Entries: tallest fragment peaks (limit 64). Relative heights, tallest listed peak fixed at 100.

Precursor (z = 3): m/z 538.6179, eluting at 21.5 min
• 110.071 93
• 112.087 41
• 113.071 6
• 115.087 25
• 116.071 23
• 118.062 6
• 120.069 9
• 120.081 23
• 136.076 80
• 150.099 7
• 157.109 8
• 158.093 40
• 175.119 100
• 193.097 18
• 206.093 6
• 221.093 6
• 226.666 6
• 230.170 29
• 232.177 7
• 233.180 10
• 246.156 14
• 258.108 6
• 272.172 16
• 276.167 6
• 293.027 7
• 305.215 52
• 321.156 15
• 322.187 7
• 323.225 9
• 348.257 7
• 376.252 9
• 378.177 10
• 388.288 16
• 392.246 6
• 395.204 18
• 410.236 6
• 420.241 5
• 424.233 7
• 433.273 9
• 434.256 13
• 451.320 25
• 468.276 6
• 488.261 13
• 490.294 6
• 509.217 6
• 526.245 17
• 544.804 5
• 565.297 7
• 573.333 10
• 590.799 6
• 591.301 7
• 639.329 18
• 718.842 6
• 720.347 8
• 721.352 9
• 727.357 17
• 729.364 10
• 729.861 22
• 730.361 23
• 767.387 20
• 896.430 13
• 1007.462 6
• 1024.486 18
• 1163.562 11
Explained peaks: {"y1 +R": 175.12, "y3 +GY": 395.20, "y4 +M": 526.25, "y5 +L": 639.33, "y6 +Q": 767.39, "y7 +E": 896.43, "y8 +Q": 1024.49, "y9 2+ +R": 590.80, "b1 +[TMTpro]-E": 434.26, "b4 2+ +RQE": 424.23, "b5 2+ +Q": 488.26, "b6 2+ +L": 544.80, "y1-H2O": 157.11, "y1-NH3": 158.09, "y2-NH3": 321.16, "y3-NH3": 378.18, "y4-NH3": 509.22, "y8-NH3": 1007.46, "y9-NH3": 1163.56, "b2-NH3": 573.33, "imm R-NH3": 112.09, "imm Y": 136.08, "tag ion": 305.22, "y9 2+ iso1": 591.30}
Shortlist:
1) [TMTpro]-ERQEQLMGYR [99%]
PTMs: a TMTpro tag on the N-terminus
Matched intensity: 50%
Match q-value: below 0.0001
Protein's organism: Homo sapiens

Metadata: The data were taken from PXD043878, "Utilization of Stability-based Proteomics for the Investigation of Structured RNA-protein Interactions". Biological source: Homo sapiens. Sample details: strain: LNCaP; material: nuclear lysate. Digestion enzyme: trypsin. Acquired on Orbitrap Exploris 480 with HCD.